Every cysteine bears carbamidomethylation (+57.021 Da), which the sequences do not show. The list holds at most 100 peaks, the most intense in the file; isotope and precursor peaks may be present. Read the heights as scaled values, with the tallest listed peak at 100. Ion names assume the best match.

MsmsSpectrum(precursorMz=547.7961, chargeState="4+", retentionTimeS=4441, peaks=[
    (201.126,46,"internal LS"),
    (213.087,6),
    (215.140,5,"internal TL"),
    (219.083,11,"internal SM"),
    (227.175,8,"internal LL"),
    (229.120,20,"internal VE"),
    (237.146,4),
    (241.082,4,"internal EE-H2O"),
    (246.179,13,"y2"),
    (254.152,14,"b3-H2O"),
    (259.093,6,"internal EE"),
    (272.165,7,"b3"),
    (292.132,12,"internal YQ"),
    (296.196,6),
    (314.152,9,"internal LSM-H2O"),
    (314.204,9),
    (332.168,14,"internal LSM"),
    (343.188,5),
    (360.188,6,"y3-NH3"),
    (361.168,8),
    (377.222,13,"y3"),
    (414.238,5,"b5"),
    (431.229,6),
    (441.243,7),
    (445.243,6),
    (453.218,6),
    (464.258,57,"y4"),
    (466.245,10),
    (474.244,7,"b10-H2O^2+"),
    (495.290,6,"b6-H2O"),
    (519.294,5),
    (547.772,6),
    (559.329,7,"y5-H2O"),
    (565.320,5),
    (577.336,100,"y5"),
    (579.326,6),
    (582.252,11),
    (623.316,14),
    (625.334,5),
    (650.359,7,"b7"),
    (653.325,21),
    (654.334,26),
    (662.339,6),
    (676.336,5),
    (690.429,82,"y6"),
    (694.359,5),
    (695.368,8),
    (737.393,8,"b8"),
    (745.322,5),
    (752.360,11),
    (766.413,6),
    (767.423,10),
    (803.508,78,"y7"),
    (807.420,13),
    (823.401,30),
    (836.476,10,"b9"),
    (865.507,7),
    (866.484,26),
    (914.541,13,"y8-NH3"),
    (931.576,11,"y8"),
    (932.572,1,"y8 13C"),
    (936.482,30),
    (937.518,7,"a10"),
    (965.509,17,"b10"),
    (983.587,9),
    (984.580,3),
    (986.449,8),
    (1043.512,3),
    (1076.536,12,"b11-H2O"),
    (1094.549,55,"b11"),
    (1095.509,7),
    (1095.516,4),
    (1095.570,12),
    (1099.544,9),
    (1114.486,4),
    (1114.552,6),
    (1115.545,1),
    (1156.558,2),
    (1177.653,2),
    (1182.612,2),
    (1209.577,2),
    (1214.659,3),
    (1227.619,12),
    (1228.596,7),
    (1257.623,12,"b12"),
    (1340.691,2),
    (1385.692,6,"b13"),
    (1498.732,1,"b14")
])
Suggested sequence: GTLAAVHSVEEYQLLLSMVK, firm, 99%
Modifications: none
Precursor mass error: -2.6 ppm
Cleavages seen: 14 of 19
Precursor neutral mass: 2187.155 Da

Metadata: The origin of the sample is Oncorhynchus mykiss. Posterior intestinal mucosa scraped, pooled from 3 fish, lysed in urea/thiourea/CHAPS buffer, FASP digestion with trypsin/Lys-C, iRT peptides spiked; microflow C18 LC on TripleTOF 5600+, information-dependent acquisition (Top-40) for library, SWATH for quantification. Experimental condition: material: posterior intestinal mucosa; treatment: mock exposure (sterile tryptic soya broth); time: 3 days post exposure; extract: FASP tryptic digest. Digest: trypsin. Which instrument? TripleTOF 5600.